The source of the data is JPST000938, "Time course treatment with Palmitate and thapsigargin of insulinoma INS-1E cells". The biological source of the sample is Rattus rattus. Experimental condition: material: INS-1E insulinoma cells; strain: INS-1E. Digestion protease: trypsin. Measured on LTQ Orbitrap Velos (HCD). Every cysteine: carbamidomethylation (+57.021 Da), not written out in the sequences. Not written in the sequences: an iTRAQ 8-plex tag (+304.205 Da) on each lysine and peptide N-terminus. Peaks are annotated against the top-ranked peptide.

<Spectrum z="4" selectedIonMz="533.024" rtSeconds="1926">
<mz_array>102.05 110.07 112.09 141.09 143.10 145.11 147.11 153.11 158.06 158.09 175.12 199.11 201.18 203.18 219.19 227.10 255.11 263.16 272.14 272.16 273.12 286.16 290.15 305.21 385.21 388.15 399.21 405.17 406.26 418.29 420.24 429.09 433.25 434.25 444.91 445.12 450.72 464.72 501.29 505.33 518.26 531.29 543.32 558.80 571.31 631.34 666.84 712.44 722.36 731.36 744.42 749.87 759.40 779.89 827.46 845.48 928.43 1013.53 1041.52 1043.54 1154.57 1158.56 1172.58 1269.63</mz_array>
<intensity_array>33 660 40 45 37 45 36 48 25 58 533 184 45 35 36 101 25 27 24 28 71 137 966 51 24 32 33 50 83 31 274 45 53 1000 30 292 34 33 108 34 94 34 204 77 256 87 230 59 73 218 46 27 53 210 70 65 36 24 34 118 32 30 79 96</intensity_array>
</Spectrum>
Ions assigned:
  102.05 E immonium
  110.07 H immonium
  112.09 R-NH3 immonium
  158.09 y1-NH3
  175.12 y1
  199.11 int. PE-CO
  227.10 int. PE
  272.14 y2-H2O
  273.12 y2-NH3
  286.16 b2++
  290.15 y2
  305.21 cleaved tag
  388.15 y3-NH3
  399.21 b4++
  405.17 y3
  406.26 a1
  434.25 b1
  501.29 y8++
  518.26 y4
  543.32 a2
  558.80 y9++
  571.31 b2
  631.34 y5
  666.84 y11++
  722.36 y12-H2O++
  731.36 y12++
  744.42 y6
  749.87 b10++
  779.89 y13++
  827.46 y7-H2O
  845.48 y7
Suggested sequence: EHPESEDRTLIIDDR, secure
PTMs: only the fixed ones; Molecular formula: C82[13C]7H145N26[15N]O33; Monoisotopic mass: 2128.0703 Da; Bond coverage: 13 of 14; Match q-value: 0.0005; From protein: [Pyruvate dehydrogenase [acetyl-transferring]]-phosphatase 2, mitochondrial (Pdp2, O88484); Protein positions: 324-338; Measured neutral mass: 2128.067 Da; Residues the ladder does not order: S5-E6